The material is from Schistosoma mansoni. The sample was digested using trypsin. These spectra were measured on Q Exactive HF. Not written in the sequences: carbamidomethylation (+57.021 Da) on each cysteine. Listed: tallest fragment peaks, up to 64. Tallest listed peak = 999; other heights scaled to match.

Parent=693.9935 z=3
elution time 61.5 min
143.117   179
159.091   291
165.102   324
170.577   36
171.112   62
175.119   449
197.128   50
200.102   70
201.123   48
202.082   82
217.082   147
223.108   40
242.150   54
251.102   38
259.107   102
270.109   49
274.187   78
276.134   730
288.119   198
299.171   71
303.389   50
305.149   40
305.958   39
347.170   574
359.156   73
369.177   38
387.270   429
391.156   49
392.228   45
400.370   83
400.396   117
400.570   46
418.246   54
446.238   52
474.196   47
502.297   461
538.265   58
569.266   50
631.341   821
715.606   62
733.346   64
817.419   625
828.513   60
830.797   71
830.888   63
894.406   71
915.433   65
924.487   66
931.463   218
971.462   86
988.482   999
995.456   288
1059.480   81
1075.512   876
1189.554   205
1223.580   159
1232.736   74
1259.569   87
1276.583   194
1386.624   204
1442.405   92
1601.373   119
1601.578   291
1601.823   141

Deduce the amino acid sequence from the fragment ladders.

In neutral form, the 3+ precursor at m/z 693.9935 has a mass of 2078.959 Da.

y series, read from the C-terminus, beginning at water plus a proton (19.018):
y1 175.119: +156.101 = R
y2 274.187: +99.068 = V
y3 387.270: +113.083 = L/I
y4 502.297: +115.027 = D
y5 631.341: +129.044 = E
y6 817.419: +186.078 = W
y7 931.463: +114.044 = N
y8 988.482: +57.019 = G
y9 1075.512: +87.030 = S
y10 1189.554: +114.042 = N
y11 1276.583: +87.029 = S
Subtract the last y ion from the whole peptide (MH+): 803.38 = a gap, left open

Take a proton (1.007) as the start and read the b series from the N-terminus:
b2 276.134: +275.127 = a gap consistent with F + Q, or K + M(+15.99)
b3 347.170: +71.036 = A
b4 446.238: +99.068 = V
b? 733.346: +287.108 = a gap consistent with T + W

Across the two ladders, b 733.346 to the complement of y 1276.583: 71.04 = A

Putting the steps together: {275.127}AV{287.108}ASNSGNWEDLVR. This is not a full sequence. L = Leu or Ile.

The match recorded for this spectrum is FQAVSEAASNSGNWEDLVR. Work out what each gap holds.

275.127: FQ, 275.127 by calculation
287.108: SEA, 287.112 by calculation
Whole peptide: calculated 2078.966 Da, measured 2078.959.

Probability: 99%
Fragment annotation: internal AV-28 (143.117); imm(W) (159.091); internal AV (171.112); y1 (175.119); internal QA (200.102); internal SN (202.082); internal SE (217.082); b2-17 (259.107); internal SEA-18 (270.109); y2 (274.187); b2 (276.134); internal SEA (288.119); internal QAV (299.171); b3 (347.170); internal SEAA (359.156); y3 (387.270); a4 (418.246); b4 (446.238); y4 (502.297); y9^2+ (538.265); y5 (631.341); b7 (733.346); y6 (817.419); y17-17^2+ (894.406); y7 (931.463); y8-17 (971.462); y8 (988.482); y9 (1075.512); y10 (1189.554); y11-17 (1259.569); y11 (1276.583)